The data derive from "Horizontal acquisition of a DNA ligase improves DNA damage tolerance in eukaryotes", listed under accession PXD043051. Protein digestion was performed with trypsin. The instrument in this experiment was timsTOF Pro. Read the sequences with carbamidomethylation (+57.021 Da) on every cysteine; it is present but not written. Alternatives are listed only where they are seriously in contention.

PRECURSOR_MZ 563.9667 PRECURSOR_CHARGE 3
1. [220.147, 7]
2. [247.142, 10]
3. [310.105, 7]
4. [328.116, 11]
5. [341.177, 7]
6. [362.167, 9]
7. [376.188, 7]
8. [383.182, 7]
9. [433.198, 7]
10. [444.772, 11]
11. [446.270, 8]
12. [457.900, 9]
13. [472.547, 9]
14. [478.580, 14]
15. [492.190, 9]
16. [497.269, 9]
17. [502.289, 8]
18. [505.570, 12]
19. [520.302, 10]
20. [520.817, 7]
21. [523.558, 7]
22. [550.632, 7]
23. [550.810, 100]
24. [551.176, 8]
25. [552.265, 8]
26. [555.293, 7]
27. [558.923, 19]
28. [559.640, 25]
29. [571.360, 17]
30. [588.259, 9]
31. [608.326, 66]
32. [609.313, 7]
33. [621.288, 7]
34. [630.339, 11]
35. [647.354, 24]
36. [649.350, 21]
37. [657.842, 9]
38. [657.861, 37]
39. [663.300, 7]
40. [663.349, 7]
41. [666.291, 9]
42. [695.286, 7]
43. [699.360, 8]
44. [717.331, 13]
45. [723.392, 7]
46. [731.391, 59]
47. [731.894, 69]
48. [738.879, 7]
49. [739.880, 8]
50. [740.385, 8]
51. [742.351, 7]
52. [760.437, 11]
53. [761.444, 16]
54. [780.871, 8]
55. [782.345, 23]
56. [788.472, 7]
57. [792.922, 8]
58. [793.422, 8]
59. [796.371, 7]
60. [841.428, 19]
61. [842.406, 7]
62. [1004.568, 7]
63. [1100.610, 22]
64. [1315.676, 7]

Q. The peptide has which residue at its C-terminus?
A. K = lysine.

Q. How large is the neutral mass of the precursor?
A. By the relation M = (m/z − 1.00728) × 3, M is 1688.878 Da.

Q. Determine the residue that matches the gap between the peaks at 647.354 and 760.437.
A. gap=113.083; residue=leucine or isoleucine (L/I); residue mass=113.084

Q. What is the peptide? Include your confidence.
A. DLFVDPDKLQCVLK (confidence 0.99)

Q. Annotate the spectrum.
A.
328.116 → int DPD
376.188 → b3
444.772 → y7^2
502.289 → y8^2
550.810 → y9^2
608.326 → y10^2
630.339 → y5-NH3
647.354 → y5
649.350 → y11-NH3^2
657.861 → y11^2
731.391 → y12^2
731.894 → y12^2 iso1
760.437 → y6
1100.610 → y9